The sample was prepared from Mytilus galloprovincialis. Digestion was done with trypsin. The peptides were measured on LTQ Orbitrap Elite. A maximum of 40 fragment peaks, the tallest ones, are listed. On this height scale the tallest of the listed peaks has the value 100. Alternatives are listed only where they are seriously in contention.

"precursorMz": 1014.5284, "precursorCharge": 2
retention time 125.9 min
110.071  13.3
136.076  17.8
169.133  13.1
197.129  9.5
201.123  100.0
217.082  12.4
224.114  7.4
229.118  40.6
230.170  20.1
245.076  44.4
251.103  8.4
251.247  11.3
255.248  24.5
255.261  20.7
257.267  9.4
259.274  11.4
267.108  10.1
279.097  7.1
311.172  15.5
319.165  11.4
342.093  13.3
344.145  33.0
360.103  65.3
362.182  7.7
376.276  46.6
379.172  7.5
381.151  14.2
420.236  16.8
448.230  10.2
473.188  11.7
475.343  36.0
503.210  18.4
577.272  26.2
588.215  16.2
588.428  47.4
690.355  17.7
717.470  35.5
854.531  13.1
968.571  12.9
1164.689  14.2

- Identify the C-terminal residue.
  Lysine, i.e. K.

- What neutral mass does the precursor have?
  Taking the proton mass 1.00728 off the m/z and then multiplying by 2 gives 2027.042 Da.

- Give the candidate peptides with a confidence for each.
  {"DIDEDYLPVNHELVK(tmt)": "99%"}

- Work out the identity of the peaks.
  - a2, 201.123
- internal-DED, 360.103
- y3, 588.428
- y1, 376.276
- internal-DE, 245.076
- b2, 229.118
- y2, 475.343
- y4, 717.470
- b3, 344.145
- internal-PVNHE, 577.272
- cleaved tag, 230.170
- imm Y, 136.076
- internal-PVNHEL, 690.355
- b5, 588.215
- internal-PVN, 311.172
- internal-NHE, 381.151
- y8, 1164.689
- imm H, 110.071
- internal-DED-18, 342.093
- internal-PV-28, 169.133
- y5, 854.531
- y6, 968.571
- internal-DE-28, 217.082
- b4, 473.188
- internal-PVNH, 448.230
- internal-HE, 267.108
- internal-PV, 197.129
- internal-DY-28, 251.103
- internal-DY, 279.097

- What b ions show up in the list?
  b2, b3, b4 and b5.